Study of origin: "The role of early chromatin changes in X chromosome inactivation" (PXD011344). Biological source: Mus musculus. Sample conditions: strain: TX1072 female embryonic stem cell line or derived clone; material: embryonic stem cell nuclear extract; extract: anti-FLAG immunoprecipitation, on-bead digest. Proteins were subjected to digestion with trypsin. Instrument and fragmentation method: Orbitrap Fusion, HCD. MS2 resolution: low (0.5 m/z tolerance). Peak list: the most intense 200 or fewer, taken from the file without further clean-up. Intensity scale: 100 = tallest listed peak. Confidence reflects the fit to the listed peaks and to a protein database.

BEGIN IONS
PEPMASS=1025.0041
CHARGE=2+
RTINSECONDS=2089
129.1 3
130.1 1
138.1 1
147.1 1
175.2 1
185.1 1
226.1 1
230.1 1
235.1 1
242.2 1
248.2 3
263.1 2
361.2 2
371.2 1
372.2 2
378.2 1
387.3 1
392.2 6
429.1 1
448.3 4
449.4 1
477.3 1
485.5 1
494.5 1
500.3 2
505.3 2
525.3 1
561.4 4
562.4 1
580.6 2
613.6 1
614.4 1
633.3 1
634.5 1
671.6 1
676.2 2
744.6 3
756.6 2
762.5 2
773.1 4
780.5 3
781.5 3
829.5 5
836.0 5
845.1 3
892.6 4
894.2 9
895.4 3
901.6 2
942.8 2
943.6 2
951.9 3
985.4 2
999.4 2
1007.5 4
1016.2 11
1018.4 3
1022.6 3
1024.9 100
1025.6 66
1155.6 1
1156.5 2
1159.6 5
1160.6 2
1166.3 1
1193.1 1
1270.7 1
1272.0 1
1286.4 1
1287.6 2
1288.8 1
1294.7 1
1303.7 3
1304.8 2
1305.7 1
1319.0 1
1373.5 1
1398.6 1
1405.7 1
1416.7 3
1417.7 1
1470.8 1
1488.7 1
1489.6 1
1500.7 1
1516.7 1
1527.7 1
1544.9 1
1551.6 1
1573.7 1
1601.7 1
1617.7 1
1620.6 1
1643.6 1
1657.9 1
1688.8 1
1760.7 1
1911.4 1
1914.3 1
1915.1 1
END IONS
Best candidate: FDELKEQHQSMDISLTK 99%
Share of listed intensity explained: 28%
Bond coverage: 13 of 16
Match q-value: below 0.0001
Peaks accounted for: {"129.1": "y1-H2O", "147.1": "y1", "230.1": "y2-H2O", "235.1": "a2", "248.2": "y2", "263.1": "b2", "361.2": "y3", "392.2": "b3", "448.3": "y4", "449.4": "y4 13C", "477.3": "a4", "505.3": "b4", "561.4": "y5", "562.4": "y5 13C", "580.6": "y10²⁺", "633.3": "b5", "762.5": "b6", "773.1": "y13²⁺", "829.5": "y14²⁺", "845.1": "b14²⁺", "894.2": "y15²⁺", "901.6": "b15²⁺", "1016.2": "precursor-H2O²⁺", "1022.6": "y9", "1155.6": "b9", "1159.6": "y10", "1160.6": "y10 13C", "1270.7": "y11-NH3", "1287.6": "y11", "1398.6": "y12-H2O", "1416.7": "y12", "1417.7": "y12 13C", "1470.8": "b12-H2O", "1488.7": "b12", "1489.6": "b12 13C", "1544.9": "y13", "1601.7": "b13", "1688.8": "b14"}